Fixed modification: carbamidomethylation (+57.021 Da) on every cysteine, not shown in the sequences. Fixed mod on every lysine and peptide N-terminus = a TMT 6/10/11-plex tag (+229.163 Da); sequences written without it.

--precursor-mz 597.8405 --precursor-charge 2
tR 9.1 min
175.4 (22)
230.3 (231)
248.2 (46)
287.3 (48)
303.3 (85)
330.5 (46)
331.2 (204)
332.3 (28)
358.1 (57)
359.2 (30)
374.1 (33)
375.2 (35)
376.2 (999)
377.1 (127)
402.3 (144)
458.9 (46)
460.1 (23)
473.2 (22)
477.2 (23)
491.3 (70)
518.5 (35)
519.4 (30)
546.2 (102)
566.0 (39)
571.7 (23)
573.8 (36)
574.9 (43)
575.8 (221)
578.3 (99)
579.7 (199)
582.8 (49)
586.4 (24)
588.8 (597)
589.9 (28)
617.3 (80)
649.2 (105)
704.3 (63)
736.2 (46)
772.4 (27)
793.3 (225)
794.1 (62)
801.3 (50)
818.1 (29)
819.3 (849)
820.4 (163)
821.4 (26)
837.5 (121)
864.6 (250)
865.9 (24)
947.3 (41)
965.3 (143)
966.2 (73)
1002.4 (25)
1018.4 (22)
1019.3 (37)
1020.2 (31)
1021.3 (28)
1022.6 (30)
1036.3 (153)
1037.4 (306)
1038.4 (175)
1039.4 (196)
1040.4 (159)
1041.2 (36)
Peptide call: TAGSASDK 99%
Theoretical neutral mass: 1193.6658 Da
Precursor mass error: +0.6 ppm
Bond coverage: 6 of 7
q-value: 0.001
Assigned peaks:
303.3	a1
331.2	b1
376.2	y1
377.1	y1 13C
402.3	b2
473.2	y2-H2O
491.3	y2
546.2	b4
578.3	y3
588.8	precursor-H2O++
617.3	b5
649.2	y4
704.3	b6
793.3	y6
794.1	y6 13C
801.3	b7-H2O
819.3	b7
820.4	b7 13C
864.6	y7

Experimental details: Species listed for the study: Homo sapiens and Mus musculus. Cleaved with trypsin. Fragmented using CID. Expect fragment mass errors of up to 0.5 m/z.